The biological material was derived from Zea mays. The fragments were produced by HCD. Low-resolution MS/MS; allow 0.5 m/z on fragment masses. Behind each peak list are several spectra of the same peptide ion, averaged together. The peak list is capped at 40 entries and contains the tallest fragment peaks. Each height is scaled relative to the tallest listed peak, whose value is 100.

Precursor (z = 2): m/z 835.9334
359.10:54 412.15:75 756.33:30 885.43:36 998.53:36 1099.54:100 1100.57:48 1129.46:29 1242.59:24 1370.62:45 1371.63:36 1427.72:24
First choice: DKDNVTLEDVLQPGK
Chance of being right: 99%
PTMs: none
Formula: C71H119N19O27
Monoisotopic mass: 1669.8523 Da
Explained intensity: 100%
Order not fixed by the main ion series: D1-K2, N4-V5, D9-V10, P13-K15
Interpreted peaks:
ion	m/z
y(7)	756.33
y(8)	885.43
y(9)	998.53
y(10)	1099.54
y(13)	1427.72
b(3)	359.10
b(10)	1129.46
b(11)	1242.59
b(12)	1370.62
y(4)-NH3	412.15
y(10) 13C	1100.57
b(12) 13C	1371.63